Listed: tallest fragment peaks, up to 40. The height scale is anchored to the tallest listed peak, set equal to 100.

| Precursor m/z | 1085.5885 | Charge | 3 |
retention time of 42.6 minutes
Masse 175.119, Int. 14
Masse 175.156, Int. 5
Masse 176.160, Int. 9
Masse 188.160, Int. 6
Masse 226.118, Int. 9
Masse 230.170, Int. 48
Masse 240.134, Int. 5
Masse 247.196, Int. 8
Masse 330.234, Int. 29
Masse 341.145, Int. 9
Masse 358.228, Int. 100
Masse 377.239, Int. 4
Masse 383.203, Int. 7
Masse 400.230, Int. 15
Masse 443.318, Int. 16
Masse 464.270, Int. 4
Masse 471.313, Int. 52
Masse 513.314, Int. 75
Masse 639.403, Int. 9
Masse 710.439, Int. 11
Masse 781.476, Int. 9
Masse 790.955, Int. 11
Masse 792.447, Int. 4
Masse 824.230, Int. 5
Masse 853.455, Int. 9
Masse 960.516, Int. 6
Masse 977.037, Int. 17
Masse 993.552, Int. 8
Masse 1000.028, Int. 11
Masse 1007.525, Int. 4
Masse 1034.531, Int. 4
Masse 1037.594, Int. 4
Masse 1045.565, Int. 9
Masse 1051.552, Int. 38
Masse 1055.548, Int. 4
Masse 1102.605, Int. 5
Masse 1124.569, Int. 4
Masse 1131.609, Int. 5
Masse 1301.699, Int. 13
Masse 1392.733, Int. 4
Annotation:
m/z 175.12: y1 +R
m/z 400.23: y3 +PQ
m/z 513.31: y4 +L
m/z 853.46: y7 +PQD
m/z 1051.55: y9 +PT
m/z 1301.70: y11 +HI
m/z 358.23: b1 +(tmt)-Q
m/z 471.31: b2 +L
m/z 639.40: b4 +PA
m/z 710.44: b5 +A
m/z 781.48: b6 +A
m/z 993.55: b8 +PD
m/z 790.96: b11(2+) +K(tmt)TE
m/z 977.04: b15(2+)
m/z 1045.57: b16(2+) +H
m/z 383.20: y3-NH3
m/z 1034.53: y9-NH3
m/z 330.23: a1
m/z 443.32: a2
m/z 226.12: internal PQ
m/z 240.13: internal PAA
m/z 341.15: internal PQD
m/z 230.17: cleaved tag
Proposed peptides: {"(tmt)-QLPAAAPDK(tmt)TEVTGDHIPTPQDLPQR as its M+1 isotope": "90%"}
Mods: a TMT 6/10/11-plex tag on the N-terminus and a TMT 6/10/11-plex tag on K9 | Elemental formula: C137[13C]8H235N37[15N]2O45 | Bond coverage: 14 of 25 | Protein match: cAMP-regulated phosphoprotein 19 (Arpp19, P56212) | Residues: 76-101 | Protein's organism: Mus musculus | Measured neutral mass: 3253.744 Da (M+1 peak) | Order taken from the database: P3-A4, P7-D8, K9-E11, V12-D15, P18-T19, P20-D22, P24-Q25

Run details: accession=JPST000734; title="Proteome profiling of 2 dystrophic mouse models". Sample from Mus musculus. The sample: strain: C57BL/6 background; material: tibialis anterior muscle; health: mixed: healthy and Duchenne muscular dystrophy models; multiplexed genotypes: wild type, mdx, mdx52 (3 mice each); fraction: IEF fraction 55. Cleavage enzyme: trypsin. Instrument: Q Exactive; fragmentation: HCD.